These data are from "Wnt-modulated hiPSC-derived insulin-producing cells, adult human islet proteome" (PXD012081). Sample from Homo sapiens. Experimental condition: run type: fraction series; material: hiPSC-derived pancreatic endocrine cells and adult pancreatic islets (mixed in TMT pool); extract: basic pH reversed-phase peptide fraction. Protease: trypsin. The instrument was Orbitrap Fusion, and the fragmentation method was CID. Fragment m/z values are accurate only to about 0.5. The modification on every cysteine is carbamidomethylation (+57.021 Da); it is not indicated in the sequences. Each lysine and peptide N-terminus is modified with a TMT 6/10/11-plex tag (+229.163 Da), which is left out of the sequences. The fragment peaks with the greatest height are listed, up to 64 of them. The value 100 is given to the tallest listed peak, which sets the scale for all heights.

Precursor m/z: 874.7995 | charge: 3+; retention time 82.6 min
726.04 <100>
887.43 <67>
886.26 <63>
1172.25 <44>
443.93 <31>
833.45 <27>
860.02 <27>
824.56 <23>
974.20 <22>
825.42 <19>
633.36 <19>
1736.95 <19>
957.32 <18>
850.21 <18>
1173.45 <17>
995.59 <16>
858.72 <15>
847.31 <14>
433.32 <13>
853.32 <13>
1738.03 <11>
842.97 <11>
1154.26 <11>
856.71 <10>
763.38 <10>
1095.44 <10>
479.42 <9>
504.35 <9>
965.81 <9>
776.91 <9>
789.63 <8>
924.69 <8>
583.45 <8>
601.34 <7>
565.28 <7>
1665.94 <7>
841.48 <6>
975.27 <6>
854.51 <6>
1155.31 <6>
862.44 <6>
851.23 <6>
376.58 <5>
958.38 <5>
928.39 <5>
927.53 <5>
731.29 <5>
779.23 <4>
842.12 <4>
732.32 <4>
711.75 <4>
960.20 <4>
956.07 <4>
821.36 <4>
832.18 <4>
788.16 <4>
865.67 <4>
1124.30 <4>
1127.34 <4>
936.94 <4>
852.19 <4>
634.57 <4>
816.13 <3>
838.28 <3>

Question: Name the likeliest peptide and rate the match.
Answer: SQGGGDGVSPTPPEGLAPGVEAGK, 0.99

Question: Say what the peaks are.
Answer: y2 at 433.32; y7²⁺ at 443.93; y8²⁺ at 479.42; y3 at 504.35; y4 at 633.36; y13²⁺ at 726.04; b6 at 731.29; b15²⁺ or y14²⁺ at 776.91; b7 at 788.16; y6 at 789.63; b16-H2O²⁺ or y15²⁺ at 824.56; b16²⁺ at 833.45; b17-H2O²⁺ or y16-NH3²⁺ at 860.02; y7 at 886.26; b8 at 887.43; b19-H2O²⁺ at 936.94; y8 or b9-NH3 at 957.32; b9 at 974.20; b9+i at 975.27; b20²⁺ at 995.59; b22²⁺ at 1095.44; b11 at 1172.25; b11+i at 1173.45; b16 at 1665.94; b17 at 1736.95; b17+i at 1738.03

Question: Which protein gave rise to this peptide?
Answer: Active breakpoint cluster region-related protein (ABR, Q12979), residues 64 to 87.

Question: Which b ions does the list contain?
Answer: b6, b7, b8, b9, b11, b16, b17, b20 and b22.

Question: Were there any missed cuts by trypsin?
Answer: Missed sites: 0.